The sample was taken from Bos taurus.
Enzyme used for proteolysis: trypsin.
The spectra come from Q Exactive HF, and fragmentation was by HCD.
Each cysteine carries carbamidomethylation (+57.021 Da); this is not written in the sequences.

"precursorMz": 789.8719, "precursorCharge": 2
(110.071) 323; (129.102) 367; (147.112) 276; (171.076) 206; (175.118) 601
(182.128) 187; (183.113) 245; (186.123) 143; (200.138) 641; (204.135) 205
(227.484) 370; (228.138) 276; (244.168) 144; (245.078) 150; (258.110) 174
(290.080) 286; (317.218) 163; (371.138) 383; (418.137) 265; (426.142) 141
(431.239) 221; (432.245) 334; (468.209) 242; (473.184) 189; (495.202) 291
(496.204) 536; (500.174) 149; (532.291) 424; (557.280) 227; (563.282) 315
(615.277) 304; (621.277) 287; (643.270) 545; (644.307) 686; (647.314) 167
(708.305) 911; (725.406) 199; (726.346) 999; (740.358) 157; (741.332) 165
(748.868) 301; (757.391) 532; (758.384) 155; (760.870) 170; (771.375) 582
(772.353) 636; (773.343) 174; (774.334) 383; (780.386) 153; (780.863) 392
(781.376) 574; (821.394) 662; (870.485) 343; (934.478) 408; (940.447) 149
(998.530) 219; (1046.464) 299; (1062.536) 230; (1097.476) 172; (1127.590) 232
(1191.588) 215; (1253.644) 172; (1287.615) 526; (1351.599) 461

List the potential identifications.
{"QVCEQLISGQM[Oxidation]NR": 0.99}

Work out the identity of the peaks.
{"y1+": 175.12, "y5+": 621.28, "y6+": 708.31, "y7+": 821.39, "y8+": 934.48, "y9+": 1062.54, "y10+": 1191.59, "y11+": 1351.60, "b2+": 228.14, "y5-CH4SO+": 557.28, "y6-CH4SO+": 644.31, "y7-CH4SO+": 757.39, "y8-CH4SO+": 870.49, "y11-CH4SO+": 1287.62, "b3-NH3+": 371.14, "b4-NH3+": 500.17, "b6-NH3+": 741.33, "b8-H2O+": 940.45, "a2+": 200.14, "precursor-H2O++": 780.86, "internal-CEQ": 418.14}

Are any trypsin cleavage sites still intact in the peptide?
No missed sites.

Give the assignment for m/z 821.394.
The peak at m/z 821.394 is the ion y7+, which here means the last 7 residues (ISGQMNR), charge 1+.

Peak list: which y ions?
y1, y5, y6, y7, y8, y9, y10 and y11.